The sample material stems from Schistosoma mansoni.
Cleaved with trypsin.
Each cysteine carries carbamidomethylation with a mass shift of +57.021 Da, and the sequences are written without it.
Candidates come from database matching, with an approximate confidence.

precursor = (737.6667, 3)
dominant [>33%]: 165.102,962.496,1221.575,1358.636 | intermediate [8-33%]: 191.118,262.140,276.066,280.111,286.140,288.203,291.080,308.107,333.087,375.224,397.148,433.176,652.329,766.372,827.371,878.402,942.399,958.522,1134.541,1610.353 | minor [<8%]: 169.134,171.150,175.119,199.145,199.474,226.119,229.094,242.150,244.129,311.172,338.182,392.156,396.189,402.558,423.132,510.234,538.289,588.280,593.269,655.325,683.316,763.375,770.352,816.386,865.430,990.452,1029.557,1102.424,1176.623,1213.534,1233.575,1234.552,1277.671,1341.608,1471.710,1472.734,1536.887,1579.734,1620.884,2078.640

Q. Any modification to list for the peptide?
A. Yes (oxidation on M6).

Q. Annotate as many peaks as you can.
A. [(229.094, "int(NN)"), (244.129, "y2-H2O"), (262.140, "y2"), (276.066, "int(CD)"), (280.111, "a2"), (286.140, "int(DGL)"), (308.107, "b2"), (311.172, "int(PVN)"), (333.087, "int(CDG)"), (338.182, "int(IHS)"), (375.224, "y3"), (392.156, "int(NNY)"), (397.148, "int(HSGD)"), (423.132, "b3"), (433.176, "int(DGLM[+15.9949])"), (538.289, "y4"), (588.280, "int(PVNNY)"), (652.329, "y5"), (766.372, "y6"), (962.496, "y8"), (1134.541, "y10"), (1221.575, "y11"), (1341.608, "y12-NH3"), (1358.636, "y12"), (1471.710, "y13")]

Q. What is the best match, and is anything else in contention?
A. {"FCDGLM[+15.9949]IHSGDPVNNYIDK": "99%"}

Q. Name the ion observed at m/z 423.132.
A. m/z 423.132 represents b3, namely the first 3 residues (FCD), charge 1+.

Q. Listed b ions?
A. b2 and b3.

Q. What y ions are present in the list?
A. y2, y3, y4, y5, y6, y8, y10, y11, y12 and y13.